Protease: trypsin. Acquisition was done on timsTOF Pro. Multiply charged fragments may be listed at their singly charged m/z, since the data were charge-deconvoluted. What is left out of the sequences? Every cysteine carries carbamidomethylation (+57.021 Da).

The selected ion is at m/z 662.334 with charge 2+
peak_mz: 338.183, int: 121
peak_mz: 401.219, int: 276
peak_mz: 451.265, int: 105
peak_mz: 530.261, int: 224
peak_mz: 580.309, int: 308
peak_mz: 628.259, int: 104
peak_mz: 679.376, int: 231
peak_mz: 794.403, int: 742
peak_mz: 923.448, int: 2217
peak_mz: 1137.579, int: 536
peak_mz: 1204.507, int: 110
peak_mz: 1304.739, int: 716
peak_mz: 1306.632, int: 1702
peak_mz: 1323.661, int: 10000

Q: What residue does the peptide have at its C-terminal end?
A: R (arginine).

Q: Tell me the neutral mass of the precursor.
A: Neutral mass = 2 × (m/z − 1.00728) = 1322.653 Da.

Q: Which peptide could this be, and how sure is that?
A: WK[hydroxyisobutyryl]EDVELYR, probability 90%

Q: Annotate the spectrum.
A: 338.183: y2 +YR, 451.265: y3 +L, 580.309: y4 +E, 679.376: y5 +V, 794.403: y6 +D, 923.448: y7 +E, 1137.579: y8 +K[hydroxyisobutyryl], 401.219: b2 +WK[hydroxyisobutyryl], 530.261: b3 +E, 628.259: b4-17, 1323.661: precursor

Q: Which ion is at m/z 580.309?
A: m/z 580.309 is y4: the last 4 residues (ELYR), charge 1+.

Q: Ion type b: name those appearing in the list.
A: b2 and b3.

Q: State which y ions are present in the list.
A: y2, y3, y4, y5, y6, y7 and y8.